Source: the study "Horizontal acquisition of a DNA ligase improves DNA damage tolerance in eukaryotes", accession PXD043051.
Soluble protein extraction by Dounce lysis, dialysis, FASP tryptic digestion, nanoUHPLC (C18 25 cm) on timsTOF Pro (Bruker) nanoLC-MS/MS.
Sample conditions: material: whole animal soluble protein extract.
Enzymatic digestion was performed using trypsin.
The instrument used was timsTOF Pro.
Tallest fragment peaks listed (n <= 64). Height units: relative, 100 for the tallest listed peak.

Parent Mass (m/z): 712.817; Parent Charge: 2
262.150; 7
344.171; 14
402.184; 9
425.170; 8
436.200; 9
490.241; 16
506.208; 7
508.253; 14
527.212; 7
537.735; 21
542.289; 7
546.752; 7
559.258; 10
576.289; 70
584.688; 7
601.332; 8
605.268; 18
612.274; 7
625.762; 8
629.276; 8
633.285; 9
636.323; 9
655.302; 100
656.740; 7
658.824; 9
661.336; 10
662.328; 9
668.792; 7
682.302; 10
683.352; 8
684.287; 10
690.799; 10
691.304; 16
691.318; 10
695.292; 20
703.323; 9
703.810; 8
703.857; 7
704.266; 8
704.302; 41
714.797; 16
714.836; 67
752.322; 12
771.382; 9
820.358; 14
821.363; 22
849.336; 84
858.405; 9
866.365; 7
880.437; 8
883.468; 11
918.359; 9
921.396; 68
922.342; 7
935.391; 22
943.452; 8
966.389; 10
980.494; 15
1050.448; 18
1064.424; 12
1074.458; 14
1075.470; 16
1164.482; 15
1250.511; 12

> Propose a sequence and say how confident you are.
DAFRDEDNTWR, near certain

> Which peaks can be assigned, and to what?
- 655.302: y10++
- 849.336: b7
- 576.289: y4
- 704.302: prec-NH3++
- 935.391: y7
- 537.735: y8-NH3++
- 605.268: b5
- 490.241: b4
- 1075.470: y8-NH3 isotope
- 344.171: y2-NH3
- 820.358: y6
- 1074.458: y8-NH3
- 1250.511: b10
- 1064.424: b9
- 559.258: y4-NH3
- 691.318: y5
- 918.359: y7-NH3
- 703.810: prec-H2O++
- 625.762: b10++
- 425.170: b7++

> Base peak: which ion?
m/z: 655.302 | Ion: y10++ | Description: the last 10 residues (AFRDEDNTWR), charge 2+